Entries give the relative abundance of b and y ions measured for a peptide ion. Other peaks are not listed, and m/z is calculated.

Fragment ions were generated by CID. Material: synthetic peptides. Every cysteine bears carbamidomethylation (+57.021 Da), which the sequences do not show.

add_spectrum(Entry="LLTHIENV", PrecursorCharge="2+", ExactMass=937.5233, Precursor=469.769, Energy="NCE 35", mz=[227.175, 232.129, 233.145, 328.223, 354.208, 361.172, 411.229, 413.227, 578.366, 611.315, 707.409, 712.362, 821.452, 825.446], h=[207, 368, 34, 46, 34, 80, 999, 34, 172, 23, 792, 666, 666, 46], annotation=["b2", "y2", "b4^2", "b3", "b6^2", "y3", "b7^2", "y7^2", "b5", "y5", "b6", "y6", "b7", "y7"])

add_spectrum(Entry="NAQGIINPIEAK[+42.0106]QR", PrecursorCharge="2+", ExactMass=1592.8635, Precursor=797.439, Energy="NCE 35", mz=[303.178, 314.146, 371.167, 473.283, 484.251, 544.320, 597.336, 612.359, 640.870, 673.363, 704.899, 711.378, 740.418, 786.447, 883.500, 921.515, 997.543, 1050.558, 1110.627, 1121.595, 1223.711, 1280.732, 1291.700, 1408.791, 1419.759], h=[40, 50, 60, 110, 180, 160, 220, 10, 20, 140, 250, 180, 70, 40, 699, 60, 999, 80, 749, 60, 60, 210, 50, 10, 40], annotation=["y2", "b3", "b4", "y3", "b5", "y4", "b6", "y10^2", "y11^2", "y5", "y12^2", "b7", "y13^2", "y6", "y7", "b9", "y8", "b10", "y9", "b11", "y10", "y11", "b12", "y12", "b13"])

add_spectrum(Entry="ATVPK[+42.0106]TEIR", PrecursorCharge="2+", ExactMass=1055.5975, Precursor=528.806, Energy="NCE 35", mz=[272.160, 288.203, 393.229, 417.246, 442.764, 518.293, 785.452, 884.520], h=[20, 40, 999, 10, 330, 20, 629, 40], annotation=["b3", "y2", "y6^2", "y3", "y7^2", "y4", "y6", "y7"])

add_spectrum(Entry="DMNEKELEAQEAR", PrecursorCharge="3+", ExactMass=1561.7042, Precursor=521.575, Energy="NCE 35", mz=[175.119, 246.156, 247.075, 252.132, 287.651, 352.172, 361.118, 374.153, 375.199, 408.714, 430.695, 473.235, 490.160, 495.216, 503.257, 530.734, 537.283, 574.294, 594.764, 601.804, 618.255, 658.826, 659.285, 694.804, 703.337, 724.346, 747.298, 860.382, 989.424, 1060.462], h=[50, 190, 180, 60, 220, 70, 30, 60, 420, 70, 140, 30, 120, 420, 629, 120, 80, 589, 230, 130, 40, 999, 819, 60, 220, 10, 130, 170, 170, 40], annotation=["y1", "y2", "b2", "y4^2", "y5^2", "y6^2", "b3", "b6^2", "y3", "y7^2", "b7^2", "y8^2", "b4", "b8^2", "y4", "b9^2", "y9^2", "y5", "b10^2", "y10^2", "b5", "y11^2", "b11^2", "b12^2", "y6", "y12^2", "b6", "b7", "b8", "b9"])

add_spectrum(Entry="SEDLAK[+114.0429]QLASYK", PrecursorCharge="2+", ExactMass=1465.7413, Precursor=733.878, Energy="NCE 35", mz=[217.082, 310.176, 332.109, 397.208, 445.193, 468.245, 476.267, 511.785, 516.230, 535.777, 568.327, 581.329, 625.841, 660.825, 690.362, 709.388, 758.368, 886.427, 951.526, 999.511, 1022.563, 1070.548, 1135.647, 1157.580, 1250.674, 1320.643], h=[40, 210, 420, 999, 110, 659, 60, 120, 170, 10, 300, 430, 829, 40, 40, 759, 320, 160, 899, 370, 769, 729, 130, 210, 110, 220], annotation=["b2", "y2", "b3", "y3", "b4", "y4", "y7^2", "y8^2", "b5", "b9^2", "y9^2", "y5", "y10^2", "b11^2", "y11^2", "y6", "b6", "b7", "y7", "b8", "y8", "b9", "y9", "b10", "y10", "b11"])

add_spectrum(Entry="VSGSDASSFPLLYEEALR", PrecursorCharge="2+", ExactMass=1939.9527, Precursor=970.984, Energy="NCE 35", mz=[359.240, 446.188, 488.283, 517.225, 604.257, 617.325, 691.289, 780.389, 838.358, 849.423, 877.933, 893.473, 921.449, 935.411, 1006.557, 1048.495, 1103.609, 1161.579, 1250.678, 1324.642, 1337.710, 1424.742, 1453.685, 1495.779, 1582.727, 1610.806, 1766.848], h=[10, 30, 40, 30, 30, 150, 50, 310, 230, 20, 60, 90, 70, 20, 20, 40, 999, 100, 360, 50, 220, 200, 30, 70, 20, 10, 20], annotation=["y3", "b5", "y4", "b6", "b7", "y5", "b8", "y6", "b9", "y15^2", "y16^2", "y7", "y17^2", "b10", "y8", "b11", "y9", "b12", "y10", "b13", "y11", "y12", "b14", "y13", "b15", "y14", "b17"])

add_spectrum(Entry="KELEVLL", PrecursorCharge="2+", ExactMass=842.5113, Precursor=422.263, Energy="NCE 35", mz=[132.102, 245.186, 344.254, 356.716, 371.229, 473.297, 500.271, 586.381, 599.340, 712.424], h=[180, 180, 50, 230, 30, 30, 70, 10, 360, 999], annotation=["y1", "y2", "y3", "b6^2", "b3", "y4", "b4", "y5", "b5", "b6"])

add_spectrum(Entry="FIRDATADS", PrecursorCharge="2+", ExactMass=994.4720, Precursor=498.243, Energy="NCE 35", mz=[221.077, 261.160, 292.114, 352.690, 388.208, 393.162, 417.261, 445.722, 532.288, 579.226, 603.325, 704.373, 735.327, 775.410, 890.437], h=[90, 30, 20, 10, 40, 30, 40, 999, 20, 10, 70, 120, 80, 280, 80], annotation=["y2", "b2", "y3", "b6^2", "b7^2", "y4", "b3", "b8^2", "b4", "y6", "b5", "b6", "y7", "b7", "b8"])

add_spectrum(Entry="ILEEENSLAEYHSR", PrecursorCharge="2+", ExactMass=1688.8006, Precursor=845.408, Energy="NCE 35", mz=[262.151, 356.218, 399.210, 485.261, 538.760, 562.273, 603.281, 614.303, 667.802, 691.316, 714.836, 728.346, 732.323, 762.353, 788.866, 815.378, 875.437, 928.462, 962.469, 999.499, 1076.512, 1128.542, 1205.555, 1291.605, 1334.597, 1428.664, 1463.640, 1515.696], h=[70, 40, 280, 50, 40, 779, 30, 60, 260, 599, 40, 70, 579, 999, 320, 110, 360, 80, 380, 90, 509, 100, 280, 60, 180, 180, 140, 50], annotation=["y2", "b3", "y3", "b4", "y9^2", "y4", "y10^2", "b5", "y11^2", "y5", "b12^2", "b6", "y12^2", "y6", "y13^2", "b7", "y7", "b8", "y8", "b9", "y9", "b10", "y10", "b11", "y11", "b12", "y12", "b13"])

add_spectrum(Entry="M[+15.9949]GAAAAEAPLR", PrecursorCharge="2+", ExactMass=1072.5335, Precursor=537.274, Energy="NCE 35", mz=[175.119, 205.064, 276.101, 347.138, 385.256, 399.727, 418.175, 435.246, 456.293, 489.213, 585.336, 618.255, 656.373, 689.292, 727.410, 798.447, 869.484, 899.429, 926.505], h=[40, 270, 420, 290, 390, 30, 400, 10, 490, 240, 519, 210, 999, 200, 819, 959, 100, 50, 40], annotation=["y1", "b2", "b3", "b4", "y3", "y8^2", "b5", "y9^2", "y4", "b6", "y5", "b7", "y6", "b8", "y7", "y8", "y9", "b10", "y10"])